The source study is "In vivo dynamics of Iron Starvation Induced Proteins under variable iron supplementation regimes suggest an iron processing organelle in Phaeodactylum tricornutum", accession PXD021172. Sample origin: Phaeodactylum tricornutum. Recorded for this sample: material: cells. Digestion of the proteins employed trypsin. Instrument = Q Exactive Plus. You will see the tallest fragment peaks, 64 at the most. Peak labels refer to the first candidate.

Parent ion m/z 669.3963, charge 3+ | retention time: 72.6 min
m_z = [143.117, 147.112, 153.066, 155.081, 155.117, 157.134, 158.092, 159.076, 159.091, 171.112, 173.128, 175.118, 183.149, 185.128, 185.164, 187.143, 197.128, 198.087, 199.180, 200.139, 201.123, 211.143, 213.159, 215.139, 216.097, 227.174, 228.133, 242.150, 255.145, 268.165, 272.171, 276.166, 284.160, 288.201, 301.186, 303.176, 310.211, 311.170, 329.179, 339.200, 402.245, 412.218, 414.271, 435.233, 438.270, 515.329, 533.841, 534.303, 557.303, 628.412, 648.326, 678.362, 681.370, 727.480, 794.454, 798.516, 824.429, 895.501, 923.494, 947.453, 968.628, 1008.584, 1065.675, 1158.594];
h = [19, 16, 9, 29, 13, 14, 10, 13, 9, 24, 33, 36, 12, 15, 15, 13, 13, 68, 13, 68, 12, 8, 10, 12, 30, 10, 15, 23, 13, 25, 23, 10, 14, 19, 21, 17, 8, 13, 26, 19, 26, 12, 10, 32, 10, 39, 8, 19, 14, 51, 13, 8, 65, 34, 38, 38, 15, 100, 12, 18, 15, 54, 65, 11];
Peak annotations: 175.118 = y1, 303.176 = y3, 402.245 = y4, 515.329 = y5, 628.412 = y6, 727.480 = y7, 798.516 = y8, 968.628 = y10, 1065.675 = y11, 171.112 = b2, 242.150 = b3, 158.092 = y1-NH3, 824.429 = b10-H2O, 923.494 = b11-H2O, 143.117 = a2, 198.087 = internal GGT-H2O, 216.097 = internal GGT, 228.133 = internal VGA, 268.165 = internal PGL, 339.200 = internal PGLA, 438.270 = internal PGLAV
Leading candidate: VAAIASNGGTVPGLAVILVGAR (high)
Modifications: none
Monoisotopic mass: 2005.1684 Da
Bond coverage: 11 of 21
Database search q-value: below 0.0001
Protein: Methenyltetrahydrofolate cyclohydrolase (PTTT1_LOCUS34190, A0A8J9X5X9)
Residues the ladder does not order: V1-A2, I4-V11, G13-L14, G20-A21